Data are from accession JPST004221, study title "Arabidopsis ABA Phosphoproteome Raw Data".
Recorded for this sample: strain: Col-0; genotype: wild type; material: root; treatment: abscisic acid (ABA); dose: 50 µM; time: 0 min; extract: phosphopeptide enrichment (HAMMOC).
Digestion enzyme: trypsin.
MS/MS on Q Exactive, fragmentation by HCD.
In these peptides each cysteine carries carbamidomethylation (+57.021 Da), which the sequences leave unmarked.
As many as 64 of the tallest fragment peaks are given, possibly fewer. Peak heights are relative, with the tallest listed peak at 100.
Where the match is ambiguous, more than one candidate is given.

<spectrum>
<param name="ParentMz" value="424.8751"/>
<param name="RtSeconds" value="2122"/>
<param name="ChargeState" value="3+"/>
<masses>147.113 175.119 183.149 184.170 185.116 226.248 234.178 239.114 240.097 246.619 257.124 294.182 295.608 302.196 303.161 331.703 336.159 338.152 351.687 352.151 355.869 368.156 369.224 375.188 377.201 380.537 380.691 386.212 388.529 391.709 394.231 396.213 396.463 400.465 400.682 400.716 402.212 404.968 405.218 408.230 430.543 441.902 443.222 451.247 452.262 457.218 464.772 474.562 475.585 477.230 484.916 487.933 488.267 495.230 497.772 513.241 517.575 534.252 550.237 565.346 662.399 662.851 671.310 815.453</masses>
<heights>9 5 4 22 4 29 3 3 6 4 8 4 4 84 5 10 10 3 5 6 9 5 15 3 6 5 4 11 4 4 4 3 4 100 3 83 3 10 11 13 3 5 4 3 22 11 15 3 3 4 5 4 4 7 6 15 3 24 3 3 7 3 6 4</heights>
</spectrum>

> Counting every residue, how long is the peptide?
10 residues in total.

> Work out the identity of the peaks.
175.119: y1, 369.224: y3, 185.116: y3++, 550.237: y4, 380.691: y6++, 257.124: b2, 513.241: b4, 452.262: y4-H3PO4, 565.346: y5-H3PO4, 662.399: y6-H3PO4, 331.703: y6-H3PO4++, 239.114: b2-H2O, 240.097: b2-NH3, 368.156: b3-NH3, 495.230: b4-H2O

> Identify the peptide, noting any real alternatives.
QQQQPLT(ph)PPR, probability 0.99

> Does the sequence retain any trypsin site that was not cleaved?
Missed cleavages: none.

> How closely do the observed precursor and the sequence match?
The mass error is +0.9 ppm, as the calculated m/z is 424.8747.